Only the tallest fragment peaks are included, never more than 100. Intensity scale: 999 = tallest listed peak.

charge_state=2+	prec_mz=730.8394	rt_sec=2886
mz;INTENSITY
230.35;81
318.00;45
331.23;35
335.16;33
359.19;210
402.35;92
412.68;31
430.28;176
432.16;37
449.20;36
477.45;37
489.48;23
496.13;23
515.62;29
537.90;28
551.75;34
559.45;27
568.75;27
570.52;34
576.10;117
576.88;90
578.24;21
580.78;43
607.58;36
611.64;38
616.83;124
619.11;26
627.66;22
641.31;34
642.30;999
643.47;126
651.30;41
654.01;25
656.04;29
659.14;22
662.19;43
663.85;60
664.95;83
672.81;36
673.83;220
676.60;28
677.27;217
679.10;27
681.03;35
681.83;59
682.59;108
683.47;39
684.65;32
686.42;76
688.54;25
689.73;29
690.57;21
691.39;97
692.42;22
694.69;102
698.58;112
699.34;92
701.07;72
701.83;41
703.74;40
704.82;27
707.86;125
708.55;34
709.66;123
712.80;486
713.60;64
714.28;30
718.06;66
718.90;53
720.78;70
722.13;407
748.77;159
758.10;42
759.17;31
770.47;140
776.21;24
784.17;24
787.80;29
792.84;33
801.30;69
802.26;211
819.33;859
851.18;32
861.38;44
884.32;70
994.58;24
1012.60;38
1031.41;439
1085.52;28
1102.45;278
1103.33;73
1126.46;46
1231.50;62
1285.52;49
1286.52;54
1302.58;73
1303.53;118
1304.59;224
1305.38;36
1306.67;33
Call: [+229.1629]-EAPDQNQNC[+57.0215]R
Reliability: 0.99
Precursor mass error: -2.3 ppm | Explained intensity: 48% | Neutral mass: 1459.664 Da
Labelled peaks:
mz,ion
331.23,a1
335.16,y2
359.19,b1
402.35,a2
430.28,b2
432.16,y3-NH3
449.20,y3
642.30,b4
643.47,b4 M+1
691.39,y5
692.42,y5 M+1
722.13,precursor-H2O^2+
770.47,b5
801.30,y6-H2O
802.26,y6-NH3
819.33,y6
1012.60,b7
1031.41,y8
1085.52,y9-NH3
1102.45,y9
1103.33,y9 M+1
1126.46,b8
1286.52,b9

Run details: Species: Rattus norvegicus. Conditions of this sample: strain: Han Wistar (RjHan:WI); time: 12 weeks on diet; diet: CDAA and CSAA animals mixed in one TMT plex. Cleaved with trypsin. The instrument in this experiment was Orbitrap Fusion Lumos; ions were fragmented by CID. Fragment masses are of low resolution, good to about 0.5 m/z.